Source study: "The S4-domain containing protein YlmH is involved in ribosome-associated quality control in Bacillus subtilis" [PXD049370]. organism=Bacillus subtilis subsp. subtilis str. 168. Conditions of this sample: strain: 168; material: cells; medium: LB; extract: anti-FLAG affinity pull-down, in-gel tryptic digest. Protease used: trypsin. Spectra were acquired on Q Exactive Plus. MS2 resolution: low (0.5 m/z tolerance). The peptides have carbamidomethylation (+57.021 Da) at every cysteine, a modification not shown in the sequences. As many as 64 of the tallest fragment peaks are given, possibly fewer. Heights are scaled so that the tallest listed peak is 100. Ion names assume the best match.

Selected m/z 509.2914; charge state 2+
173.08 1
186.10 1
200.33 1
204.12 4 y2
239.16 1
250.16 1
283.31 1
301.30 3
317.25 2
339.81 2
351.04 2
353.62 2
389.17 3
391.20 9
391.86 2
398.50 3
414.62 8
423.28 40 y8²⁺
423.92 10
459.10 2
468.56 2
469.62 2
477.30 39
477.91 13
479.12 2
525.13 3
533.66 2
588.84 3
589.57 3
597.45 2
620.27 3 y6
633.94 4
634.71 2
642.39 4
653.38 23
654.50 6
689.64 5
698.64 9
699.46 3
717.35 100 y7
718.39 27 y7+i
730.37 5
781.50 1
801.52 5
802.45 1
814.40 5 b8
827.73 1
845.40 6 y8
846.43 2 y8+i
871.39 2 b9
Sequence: TAKPGM[Oxidation]VIGK
Probability: 99%
Elemental formula: C44H80N12O13S | Error: -0.6 ppm | Intensity explained: 49% | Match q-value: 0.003 | Specificity: one end was not made by the enzyme | Residues the ladder does not order: T1-A2, G5-I8